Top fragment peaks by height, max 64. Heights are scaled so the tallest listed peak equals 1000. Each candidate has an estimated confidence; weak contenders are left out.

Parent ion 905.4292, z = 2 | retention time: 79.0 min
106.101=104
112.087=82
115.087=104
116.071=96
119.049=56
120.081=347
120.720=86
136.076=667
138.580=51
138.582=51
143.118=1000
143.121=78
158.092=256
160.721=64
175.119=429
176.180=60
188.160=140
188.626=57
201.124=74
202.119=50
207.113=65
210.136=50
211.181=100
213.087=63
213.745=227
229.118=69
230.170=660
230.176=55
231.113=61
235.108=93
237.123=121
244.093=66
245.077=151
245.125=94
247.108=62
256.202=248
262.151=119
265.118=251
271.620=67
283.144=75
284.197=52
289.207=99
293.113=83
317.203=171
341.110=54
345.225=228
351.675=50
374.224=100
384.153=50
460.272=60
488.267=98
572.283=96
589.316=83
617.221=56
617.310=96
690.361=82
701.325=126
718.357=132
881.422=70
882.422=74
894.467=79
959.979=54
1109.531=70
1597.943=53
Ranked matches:
1. (tmt)-SGNETYLDEYFSR (confidence 0.99)
Chemical formula: C77[13C]4H117N18[15N]O28
Intensity explained: 46%
Backbone bonds with an ion: 10 of 12
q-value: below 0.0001
Protein match: ALG-2 interacting protein X (ALiX, Q9VB05)
Location: 293-305
Observed mass: 1808.844 Da
Order not shown by the fragments: L7-D8, Y10-F11
Fragment assignments: 175.119 = y1; 262.151 = y2; 572.283 = y4; 701.325 = y5; 317.203 = b1; 374.224 = b2; 488.267 = b3; 617.310 = b4; 718.357 = b5; 881.422 = b6; 1109.531 = b8; 158.092 = y1-NH3; 245.125 = y2-NH3; 289.207 = a1; 460.272 = a3; 589.316 = a4; 690.361 = a5; 112.087 = imm R-NH3; 120.081 = imm F; 136.076 = imm Y; 230.170 = tag ion; 882.422 = b6 13C

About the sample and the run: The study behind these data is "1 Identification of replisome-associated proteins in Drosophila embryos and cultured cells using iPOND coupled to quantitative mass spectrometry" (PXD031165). This one is from Drosophila melanogaster. Conditions of this sample: material: whole embryos; time: 3-5 h after egg laying (post-MZT); extract: iPOND streptavidin pull-down of EdU-labelled nascent chromatin; multiplexed conditions: EdU pulse and thymidine chase replicates. The digesting enzyme was trypsin. Fragmentation by HCD.